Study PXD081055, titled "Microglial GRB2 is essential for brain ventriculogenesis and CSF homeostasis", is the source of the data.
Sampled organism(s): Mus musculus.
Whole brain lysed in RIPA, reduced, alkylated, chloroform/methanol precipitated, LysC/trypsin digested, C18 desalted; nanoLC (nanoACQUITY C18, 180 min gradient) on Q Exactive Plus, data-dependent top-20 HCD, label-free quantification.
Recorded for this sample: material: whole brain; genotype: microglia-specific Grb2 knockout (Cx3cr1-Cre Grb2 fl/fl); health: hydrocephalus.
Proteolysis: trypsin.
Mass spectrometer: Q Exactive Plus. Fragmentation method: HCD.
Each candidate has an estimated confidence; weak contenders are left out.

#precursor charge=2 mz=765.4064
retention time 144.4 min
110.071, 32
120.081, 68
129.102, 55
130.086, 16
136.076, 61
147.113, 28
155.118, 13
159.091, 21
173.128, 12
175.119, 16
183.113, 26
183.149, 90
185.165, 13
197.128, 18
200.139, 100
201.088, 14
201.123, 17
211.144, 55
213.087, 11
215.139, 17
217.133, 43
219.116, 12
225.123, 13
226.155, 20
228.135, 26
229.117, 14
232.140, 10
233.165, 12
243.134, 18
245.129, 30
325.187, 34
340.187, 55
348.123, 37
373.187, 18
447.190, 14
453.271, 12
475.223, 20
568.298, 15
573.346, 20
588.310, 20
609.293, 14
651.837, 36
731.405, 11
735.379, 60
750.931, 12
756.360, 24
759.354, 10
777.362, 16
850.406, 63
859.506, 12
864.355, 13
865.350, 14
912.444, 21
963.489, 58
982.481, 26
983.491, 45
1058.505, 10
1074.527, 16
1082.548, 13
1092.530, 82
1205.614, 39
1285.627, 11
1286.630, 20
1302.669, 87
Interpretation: NLPLELDFLNEGR
Match probability: 90%
Molecular formula: C68H108N18O22; Theoretical neutral mass: 1528.7886 Da; Share of listed intensity explained: 57%; Bond coverage: 10 of 12; Neutral mass: 1528.798 Da; Order not fixed by the main ion series: N1-L2, N10-E11
Peak annotations:
175.119,y1
232.140,y2
475.223,y4
588.310,y5
735.379,y6
850.406,y7
963.489,y8
1092.530,y9
1205.614,y10
1302.669,y11
651.837,y11++
228.135,b2
325.187,b3
1074.527,y9-H2O
200.139,a2
183.149,int(LP-CO)
201.123,int(LD-CO)
211.144,int(LP)
215.139,int(LE-CO)
225.123,int(LE-H2O)
229.117,int(LD)
243.134,int(LE)
340.187,int(PLE)
453.271,int(LPLE)
568.298,int(PLELD)
120.081,imm F